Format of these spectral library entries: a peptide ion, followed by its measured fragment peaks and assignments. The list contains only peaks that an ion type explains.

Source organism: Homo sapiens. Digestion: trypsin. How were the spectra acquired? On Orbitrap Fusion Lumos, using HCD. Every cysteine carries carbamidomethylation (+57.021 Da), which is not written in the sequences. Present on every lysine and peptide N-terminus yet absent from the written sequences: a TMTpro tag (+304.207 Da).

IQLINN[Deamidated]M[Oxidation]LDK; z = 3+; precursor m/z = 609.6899
[228.1337, 3] [int(IN)],[230.0767, 6] [int(NN[Deamidated])],[235.0741, 9] [int(N[Deamidated]M[Oxidation]-CO)],
[263.0691, 9] [int(N[Deamidated]M[Oxidation])],[305.2141, 8] [cleaved tag],[377.1122, 10] [int(NN[Deamidated]M[Oxidation])],
[381.7373, 3] [y(4)-CH4SO^2],[390.3036, 5] [a(1)],[413.7372, 4] [y(4)^2],
[418.2984, 33] [b(1)],[451.3198, 47] [y(1)],[518.3621, 4] [a(2)],
[546.3571, 74] [b(2)],[566.3469, 66] [y(2)],[631.4462, 12] [a(3)],
[642.4153, 3] [b(3)-NH3],[659.4412, 100] [b(3)],[679.4310, 58] [y(3)],
[744.5303, 6] [a(4)],[762.4686, 8] [y(4)-CH4SO],[772.5252, 34] [b(4)],
[826.4667, 8] [y(4)],[877.4947, 7] [y(5)-CH4SO],[886.5685, 14] [b(5)],
[941.4917, 4] [y(5)],[991.5378, 9] [y(6)-CH4SO],[1001.5958, 4] [b(6)],
[1055.5360, 5] [y(6)]
Chance of being right: 98%